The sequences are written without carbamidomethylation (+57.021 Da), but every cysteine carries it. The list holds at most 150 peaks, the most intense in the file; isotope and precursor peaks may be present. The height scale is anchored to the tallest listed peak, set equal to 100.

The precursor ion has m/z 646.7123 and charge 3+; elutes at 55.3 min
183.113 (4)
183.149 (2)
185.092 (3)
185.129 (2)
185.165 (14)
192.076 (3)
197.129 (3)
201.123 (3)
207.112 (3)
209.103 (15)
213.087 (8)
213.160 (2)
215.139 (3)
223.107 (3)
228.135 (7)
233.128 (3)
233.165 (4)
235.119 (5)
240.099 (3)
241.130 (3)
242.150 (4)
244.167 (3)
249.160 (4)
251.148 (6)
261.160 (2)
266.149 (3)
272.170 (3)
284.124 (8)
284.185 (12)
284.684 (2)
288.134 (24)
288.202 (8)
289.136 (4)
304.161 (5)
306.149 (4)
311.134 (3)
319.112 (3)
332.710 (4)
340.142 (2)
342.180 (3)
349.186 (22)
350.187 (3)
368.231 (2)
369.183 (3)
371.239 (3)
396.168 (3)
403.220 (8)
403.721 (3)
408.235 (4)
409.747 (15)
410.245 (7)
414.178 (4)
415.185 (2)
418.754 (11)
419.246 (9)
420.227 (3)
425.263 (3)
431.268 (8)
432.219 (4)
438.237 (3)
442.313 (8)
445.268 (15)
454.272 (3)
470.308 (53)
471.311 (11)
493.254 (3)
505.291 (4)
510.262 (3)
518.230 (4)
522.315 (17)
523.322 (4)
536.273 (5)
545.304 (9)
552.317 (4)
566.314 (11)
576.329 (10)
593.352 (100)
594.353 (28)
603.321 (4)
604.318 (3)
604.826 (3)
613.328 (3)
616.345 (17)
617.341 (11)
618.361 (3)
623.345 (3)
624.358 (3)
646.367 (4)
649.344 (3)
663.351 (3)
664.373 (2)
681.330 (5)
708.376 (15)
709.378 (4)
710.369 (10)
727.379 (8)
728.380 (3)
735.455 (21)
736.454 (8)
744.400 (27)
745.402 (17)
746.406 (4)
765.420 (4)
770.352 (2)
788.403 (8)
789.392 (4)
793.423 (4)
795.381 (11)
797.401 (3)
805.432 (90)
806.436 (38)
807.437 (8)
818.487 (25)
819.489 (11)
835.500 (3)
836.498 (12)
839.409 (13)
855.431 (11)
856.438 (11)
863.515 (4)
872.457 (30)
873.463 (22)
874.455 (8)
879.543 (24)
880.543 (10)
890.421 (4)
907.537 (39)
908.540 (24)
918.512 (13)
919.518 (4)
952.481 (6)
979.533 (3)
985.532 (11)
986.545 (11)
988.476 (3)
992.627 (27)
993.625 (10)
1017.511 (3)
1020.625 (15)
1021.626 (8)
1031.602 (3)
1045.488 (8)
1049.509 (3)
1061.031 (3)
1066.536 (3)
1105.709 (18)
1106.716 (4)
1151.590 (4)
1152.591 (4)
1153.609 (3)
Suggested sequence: TRLVPPATALLPDAPHLR - 0.99
Formula: C88H148N26O23 | Monoisotopic mass: 1937.1211 Da | Matched intensity: 59% | Backbone bonds with an ion: 14 of 17 | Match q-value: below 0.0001 | Source protein: Flagellar Member 1 (LMXM_36_2790, E9AT56) | Observed mass: 1937.115 Da | Order not fixed by the main ion series: T1-L3, L17-R18
Peak labels: 185.092 = int PD-CO; 185.129 = int AL; 185.165 = int LV-CO; 197.129 = int VP; 213.087 = int PD; 213.160 = int LV; 235.119 = int PH; 241.130 = b2-NH3; 251.148 = int HL; 266.149 = int PPA; 284.124 = int PDA; 284.185 = b5 2+; 284.684 = b5 2+ isotope; 288.202 = y2; 332.710 = b6 2+; 368.231 = b7 2+; 371.239 = b3; 403.220 = y7 2+; 403.721 = y7 2+ isotope; 408.235 = y3-NH3; 409.747 = b8-H2O 2+; 410.245 = b8-H2O 2+ isotope; 418.754 = b8 2+; 425.263 = y3; 438.237 = int PPATA; 442.313 = a4; 445.268 = b9-H2O 2+; 454.272 = b9 2+; 470.308 = b4; 471.311 = b4 isotope; 505.291 = y4-NH3; 522.315 = y4; 523.322 = y4 isotope; 576.329 = y5-NH3; 593.352 = y5; 594.353 = y5 isotope; 708.376 = y6; 709.378 = y6 isotope; 735.455 = b7; 736.454 = b7 isotope; 788.403 = y7-NH3; 805.432 = y7; 806.436 = y7 isotope; 807.437 = y7 2nd isotope; 818.487 = b8-H2O; 819.489 = b8-H2O isotope; 836.498 = b8; 879.543 = a9; 880.543 = a9 isotope; 907.537 = b9; 908.540 = b9 isotope; 918.512 = y8; 919.518 = y8 isotope; 992.627 = a10; 993.625 = a10 isotope; 1020.625 = b10; 1021.626 = b10 isotope; 1031.602 = y9
Probably co-isolated: ASFLQQALQER [z=2] - 304.161 = y2; 432.219 = y3; 545.304 = y4; 616.345 = y5; 744.400 = y6; 872.457 = y7

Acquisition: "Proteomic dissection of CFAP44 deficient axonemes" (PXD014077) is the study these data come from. Source species: Leishmania mexicana MHOM/GT/2001/U1103. Sample conditions: strain: MHOM/GT/2001/U1103 Cas9 T7; material: flagellar skeletons (axonemes) of promastigotes; genotype: parental (Cas9 T7); extract: detergent- and salt-insoluble flagellar skeleton fraction. Digested with trypsin. The instrument was Q Exactive, and the fragmentation method was HCD.